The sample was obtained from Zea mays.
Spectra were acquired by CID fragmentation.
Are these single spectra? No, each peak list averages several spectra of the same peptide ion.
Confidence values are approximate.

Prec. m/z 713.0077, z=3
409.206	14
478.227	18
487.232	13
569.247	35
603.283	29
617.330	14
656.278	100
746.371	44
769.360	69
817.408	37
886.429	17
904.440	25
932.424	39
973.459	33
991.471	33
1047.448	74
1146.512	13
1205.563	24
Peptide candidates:
- RPVYTEASSVDYLSGDSYK | 99%
Mods: none
Order not fixed by the main ion series: R1-T5, G15-K19
Annotated peaks:
mz,ion
409.206,b(7)²⁺
487.232,b(9)-H2O²⁺
569.247,y(5)
603.283,b(11)²⁺
617.330,b(5)
656.278,y(6)
746.371,b(6)
769.360,y(7)
817.408,b(7)
886.429,b(8)-H2O
904.440,b(8)
932.424,y(8)
973.459,b(9)-H2O
991.471,b(9)
1047.448,y(9)
1146.512,y(10)
1205.563,b(11)